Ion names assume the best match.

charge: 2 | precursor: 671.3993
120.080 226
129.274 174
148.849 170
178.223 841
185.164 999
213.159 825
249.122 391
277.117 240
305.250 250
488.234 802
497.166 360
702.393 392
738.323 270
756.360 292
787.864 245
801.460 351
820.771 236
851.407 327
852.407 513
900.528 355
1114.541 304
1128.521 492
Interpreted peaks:
y6 702.393
y7 +V 801.460
y8 +V 900.528
Shortlist:
* VTAAVVVPVMLSR (confidence 90%)
Mods: none | Formula: C60H108N16O16S | Calculated mass: 1340.7850 Da | Precursor mass error: -0.7 ppm | Explained intensity: 12% | Backbone bonds with an ion: 3 of 12 | Precursor neutral mass: 1340.784 Da | Stretches of unproven order: V1-V5, P8-R13

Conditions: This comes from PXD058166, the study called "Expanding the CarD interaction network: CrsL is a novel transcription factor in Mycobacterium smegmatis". Sample source (organism): Mycolicibacterium smegmatis. Sample conditions: material: cells; genotype: wild type (untagged); time: stationary phase (24 h); medium: Middlebrook 7H9 with 0.2% glycerol and 0.05% Tween 80; extract: anti-FLAG immunoprecipitation eluate. The protease here was trypsin. Acquisition details: instrument Orbitrap Fusion Lumos, fragmentation HCD.